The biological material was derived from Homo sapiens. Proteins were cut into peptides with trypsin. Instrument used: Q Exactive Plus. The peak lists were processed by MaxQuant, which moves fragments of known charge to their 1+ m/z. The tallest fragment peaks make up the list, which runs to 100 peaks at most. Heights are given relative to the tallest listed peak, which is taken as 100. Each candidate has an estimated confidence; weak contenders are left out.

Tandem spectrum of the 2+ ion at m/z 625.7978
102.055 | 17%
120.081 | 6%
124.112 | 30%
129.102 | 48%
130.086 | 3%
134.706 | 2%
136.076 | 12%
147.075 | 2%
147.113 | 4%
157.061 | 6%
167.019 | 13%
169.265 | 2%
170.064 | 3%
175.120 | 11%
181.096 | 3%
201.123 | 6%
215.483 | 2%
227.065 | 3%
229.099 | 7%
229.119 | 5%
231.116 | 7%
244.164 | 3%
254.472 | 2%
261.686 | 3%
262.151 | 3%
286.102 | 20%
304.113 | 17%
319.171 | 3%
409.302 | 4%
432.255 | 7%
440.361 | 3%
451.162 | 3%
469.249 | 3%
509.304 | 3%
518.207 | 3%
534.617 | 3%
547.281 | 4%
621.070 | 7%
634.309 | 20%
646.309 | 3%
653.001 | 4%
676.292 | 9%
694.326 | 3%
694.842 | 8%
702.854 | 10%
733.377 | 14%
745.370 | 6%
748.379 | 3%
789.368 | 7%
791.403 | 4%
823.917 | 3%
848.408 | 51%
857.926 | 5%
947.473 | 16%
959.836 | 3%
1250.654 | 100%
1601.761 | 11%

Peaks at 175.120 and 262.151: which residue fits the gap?
The peaks are 87.031 apart, matching serine (S) with residue mass 87.032.

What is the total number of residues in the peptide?
The peptide is 12 residues long.

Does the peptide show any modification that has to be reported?
No, nothing to report.

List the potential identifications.
SSEVDVSDLGSR
Conf.: firm, 99%

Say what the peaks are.
- 848.41: y(8)
- 634.31: y(6)
- 286.10: b(3)-H2O
- 304.11: b(3)
- 102.06: imm. E
- 947.47: y(9)
- 733.38: y(7)
- 175.12: y(1)
- 432.26: y(4)
- 157.06: b(2)-H2O
- 547.28: y(5)
- 518.21: b(5)
- 319.17: y(3)
- 262.15: y(2)
- 147.08: a(2)